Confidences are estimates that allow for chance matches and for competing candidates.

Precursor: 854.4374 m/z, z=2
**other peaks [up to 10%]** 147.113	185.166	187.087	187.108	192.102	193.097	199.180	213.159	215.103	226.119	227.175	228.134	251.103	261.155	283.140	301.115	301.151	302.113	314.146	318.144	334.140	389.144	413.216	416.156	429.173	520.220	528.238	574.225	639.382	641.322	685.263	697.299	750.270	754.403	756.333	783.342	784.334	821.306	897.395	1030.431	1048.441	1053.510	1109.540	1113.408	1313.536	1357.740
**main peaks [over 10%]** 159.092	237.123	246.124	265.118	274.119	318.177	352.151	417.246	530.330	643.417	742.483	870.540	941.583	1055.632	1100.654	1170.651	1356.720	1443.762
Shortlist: {"TYSWDNAQVILVGNK": 0.70, "TYSWDNAQVLLVGNK": 0.30}
Mass alone cannot separate the I and L versions.
Precursor neutral mass: 1706.860 Da
Fragment ions for the first candidate:
147.113 y1 +K
261.155 y2 +N
318.177 y3 +G
417.246 y4 +V
530.330 y5 +L
643.417 y6 +I
742.483 y7 +V
870.540 y8 +Q
941.583 y9 +A
1170.651 y11 +DN
1356.720 y12 +W
1443.762 y13 +S
265.118 b2 +TY
352.151 b3 +S
301.151 y3-NH3
334.140 b3-H2O
520.220 b4-H2O
750.270 b6-NH3
821.306 b7-NH3
1048.441 b9-NH3
237.123 a2
185.166 internal VI-CO
199.180 internal IL-CO
213.159 internal VI
227.175 internal IL
228.134 internal QV
246.124 internal SW-CO
251.103 internal YS
274.119 internal SW
301.115 internal DNA
302.113 internal WD
314.146 internal NAQ
389.144 internal SWD
413.216 internal NAQV
416.156 internal WDN
429.173 internal DNAQ
159.092 Imm-W

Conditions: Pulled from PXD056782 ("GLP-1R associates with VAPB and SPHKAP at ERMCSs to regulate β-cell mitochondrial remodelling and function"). Source species: Rattus norvegicus. Proteins were proteolysed with trypsin. The measurements used Q Exactive as the mass spectrometer and HCD for fragmentation.